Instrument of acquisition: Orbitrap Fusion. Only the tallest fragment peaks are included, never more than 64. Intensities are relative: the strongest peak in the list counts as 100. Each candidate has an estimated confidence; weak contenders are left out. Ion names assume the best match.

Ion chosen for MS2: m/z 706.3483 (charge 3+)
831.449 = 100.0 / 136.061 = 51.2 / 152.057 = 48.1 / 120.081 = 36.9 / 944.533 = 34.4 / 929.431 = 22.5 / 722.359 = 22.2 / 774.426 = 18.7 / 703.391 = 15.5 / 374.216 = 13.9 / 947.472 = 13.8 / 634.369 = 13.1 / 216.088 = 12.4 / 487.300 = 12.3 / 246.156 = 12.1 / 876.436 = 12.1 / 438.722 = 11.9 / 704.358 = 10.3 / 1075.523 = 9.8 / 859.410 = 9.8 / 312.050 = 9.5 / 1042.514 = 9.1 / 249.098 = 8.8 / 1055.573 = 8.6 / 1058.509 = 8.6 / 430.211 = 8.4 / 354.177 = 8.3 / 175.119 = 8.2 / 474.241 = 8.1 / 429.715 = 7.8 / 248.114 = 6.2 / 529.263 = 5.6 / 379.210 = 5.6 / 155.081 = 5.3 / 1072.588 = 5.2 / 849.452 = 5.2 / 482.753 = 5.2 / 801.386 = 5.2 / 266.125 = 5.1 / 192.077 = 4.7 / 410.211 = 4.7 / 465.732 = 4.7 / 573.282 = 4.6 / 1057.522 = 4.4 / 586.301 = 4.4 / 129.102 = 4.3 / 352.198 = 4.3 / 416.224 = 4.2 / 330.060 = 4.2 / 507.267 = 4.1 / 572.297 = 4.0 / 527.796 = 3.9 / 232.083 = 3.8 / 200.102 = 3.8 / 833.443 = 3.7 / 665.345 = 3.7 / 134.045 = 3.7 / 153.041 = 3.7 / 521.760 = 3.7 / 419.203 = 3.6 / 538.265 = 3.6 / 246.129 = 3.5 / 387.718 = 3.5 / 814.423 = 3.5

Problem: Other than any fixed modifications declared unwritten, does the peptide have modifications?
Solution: Yes (phosphorylation on S16).

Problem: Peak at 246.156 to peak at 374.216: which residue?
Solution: For a gap of 128.060, the match is glutamine (Q), with residue mass 128.059.

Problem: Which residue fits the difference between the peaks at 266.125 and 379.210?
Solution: gap=113.085; residue=leucine or isoleucine (L/I); residue mass=113.084

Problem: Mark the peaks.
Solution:
831.449,y8-H3PO4
120.081,immonium F
944.533,y9-H3PO4
929.431,y8
722.359,b8
774.426,y7-H3PO4
703.391,y6-H3PO4
374.216,y3
947.472,b11
634.369,y5
487.300,y4
246.156,y2
876.436,b10
438.722,b10++
704.358,b8-H2O
1075.523,b12
859.410,b10-NH3
1042.514,y9
249.098,b2-NH3
1058.509,b12-NH3
430.211,b10-NH3++
354.177,int(PGAQ)
175.119,y1
474.241,b11++
429.715,b10-H2O++
248.114,b2-H2O
529.263,b12-H2O++
379.210,b3
155.081,int(GP)
1072.588,y10-H3PO4
266.125,b2
410.211,b9++
465.732,b11-NH3++
1057.522,b12-H2O
586.301,b13-NH3++
352.198,y6-H3PO4++
416.224,y8-H3PO4++
507.267,b5
200.102,int(AQ)
665.345,b7
521.760,y9++
419.203,b4-NH3
538.265,b12++
387.718,y7-H3PO4++

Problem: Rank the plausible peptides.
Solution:
1) QHLGATGGPGAQLGAS(ph)FLQAR | 99%

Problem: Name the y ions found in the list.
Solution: y1, y2, y3, y4, y5, y8 and y9.

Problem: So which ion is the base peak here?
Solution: m/z 831.449 = y8-H3PO4; the last 8 residues (GASFLQAR), charge 1+ after loss of phosphoric acid.